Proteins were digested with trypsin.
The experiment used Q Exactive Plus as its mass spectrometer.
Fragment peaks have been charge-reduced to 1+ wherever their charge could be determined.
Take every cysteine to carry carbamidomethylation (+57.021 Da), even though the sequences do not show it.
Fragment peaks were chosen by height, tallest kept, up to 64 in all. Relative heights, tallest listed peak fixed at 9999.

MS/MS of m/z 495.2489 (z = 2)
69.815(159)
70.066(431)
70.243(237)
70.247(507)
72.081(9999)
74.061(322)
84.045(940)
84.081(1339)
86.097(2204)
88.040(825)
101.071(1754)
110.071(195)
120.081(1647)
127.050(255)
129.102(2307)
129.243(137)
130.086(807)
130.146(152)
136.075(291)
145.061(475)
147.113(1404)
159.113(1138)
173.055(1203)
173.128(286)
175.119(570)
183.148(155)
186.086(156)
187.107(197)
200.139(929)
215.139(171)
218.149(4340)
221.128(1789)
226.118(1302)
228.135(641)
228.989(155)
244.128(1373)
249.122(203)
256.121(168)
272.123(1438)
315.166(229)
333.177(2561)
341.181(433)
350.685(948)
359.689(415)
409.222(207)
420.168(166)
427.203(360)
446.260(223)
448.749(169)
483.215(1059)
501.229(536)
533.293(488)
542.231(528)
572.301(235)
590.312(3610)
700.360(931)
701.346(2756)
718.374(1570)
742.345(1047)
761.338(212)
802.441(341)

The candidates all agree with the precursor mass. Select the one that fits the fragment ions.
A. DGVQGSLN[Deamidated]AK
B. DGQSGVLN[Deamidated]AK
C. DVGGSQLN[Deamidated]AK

Candidate A. Totals of matched b and y ions: 11 for A, 6 for B and 7 for C.

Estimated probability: 0.99
Identified fragments: y1 147.113, y2 218.149, y3 333.177, y4 446.260, y5 533.293, y6 590.312, y7 718.374, y7++ 359.689, y8++ 409.222, b2 173.055, b3 272.123, y1-H2O 129.102, y1-NH3 130.086, y2-H2O 200.139, y3-H2O 315.166, y6-H2O 572.301, y7-H2O 700.360, y7-NH3 701.346, y7-H2O++ 350.685, a1 88.040, a2 145.061, a3 244.128, QG internal 186.086, VQ internal 228.135, imm(V) 72.081, imm(Q-NH3) 84.045, imm(K-NH3) 84.081, imm(L/I) 86.097, imm(Q) 101.071